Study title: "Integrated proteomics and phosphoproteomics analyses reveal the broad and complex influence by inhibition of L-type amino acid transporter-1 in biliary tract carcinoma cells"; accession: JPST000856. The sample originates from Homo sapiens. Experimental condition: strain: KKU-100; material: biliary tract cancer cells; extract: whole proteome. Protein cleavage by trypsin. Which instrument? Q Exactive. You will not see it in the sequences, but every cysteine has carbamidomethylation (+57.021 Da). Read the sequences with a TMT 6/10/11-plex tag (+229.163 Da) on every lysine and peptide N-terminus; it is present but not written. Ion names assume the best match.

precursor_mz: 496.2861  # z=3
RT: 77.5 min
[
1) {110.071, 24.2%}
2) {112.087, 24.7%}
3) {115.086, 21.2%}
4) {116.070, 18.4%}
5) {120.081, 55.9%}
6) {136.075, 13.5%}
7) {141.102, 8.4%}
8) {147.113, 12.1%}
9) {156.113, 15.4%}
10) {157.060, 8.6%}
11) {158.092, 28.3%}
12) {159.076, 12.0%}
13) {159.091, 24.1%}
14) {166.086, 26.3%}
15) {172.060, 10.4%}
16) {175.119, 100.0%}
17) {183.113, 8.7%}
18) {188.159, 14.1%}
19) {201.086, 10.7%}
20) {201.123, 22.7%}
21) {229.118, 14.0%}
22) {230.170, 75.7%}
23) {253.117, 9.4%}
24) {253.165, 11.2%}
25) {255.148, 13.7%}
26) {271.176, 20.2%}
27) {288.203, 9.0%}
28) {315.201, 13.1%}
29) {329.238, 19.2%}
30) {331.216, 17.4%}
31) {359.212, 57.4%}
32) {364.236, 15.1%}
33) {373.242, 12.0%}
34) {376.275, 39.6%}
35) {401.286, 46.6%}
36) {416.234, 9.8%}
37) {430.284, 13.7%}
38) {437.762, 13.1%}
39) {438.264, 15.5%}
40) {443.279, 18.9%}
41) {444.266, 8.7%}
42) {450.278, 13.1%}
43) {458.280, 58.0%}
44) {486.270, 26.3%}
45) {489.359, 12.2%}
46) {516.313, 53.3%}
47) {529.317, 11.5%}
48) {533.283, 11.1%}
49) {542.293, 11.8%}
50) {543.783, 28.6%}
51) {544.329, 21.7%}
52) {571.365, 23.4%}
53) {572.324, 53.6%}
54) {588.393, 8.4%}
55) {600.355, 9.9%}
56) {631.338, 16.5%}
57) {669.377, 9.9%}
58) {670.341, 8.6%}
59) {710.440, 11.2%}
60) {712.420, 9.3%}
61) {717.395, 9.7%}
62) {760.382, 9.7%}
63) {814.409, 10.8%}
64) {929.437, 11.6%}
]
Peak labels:
175.119  y1 +R
288.203  y2 +L
401.286  y3 +L
516.313  y4 +D
631.338  y5 +N[Deamidated]
760.382  y6 +E
359.212  b1 +E
458.280  b2 +V
571.365  b3 +L
364.236  b4^2 +R
486.270  b6^2 +EN[Deamidated]
543.783  b7^2 +D
158.092  y1-17
271.176  y2-17
710.440  b4-17
331.216  a1
430.284  a2
112.087  Imm-R-17
230.170  tag ion
Matches: {"EVLREN[Deamidated]DLLR": "99%"}
Elemental formula: C61[13C]4H112N17[15N]O21 | Share of listed intensity explained: 47% | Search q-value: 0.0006 | Source protein: ELKS/Rab6-interacting/CAST family member 1 (ERC1, Q8IUD2) | Protein's organism: Homo sapiens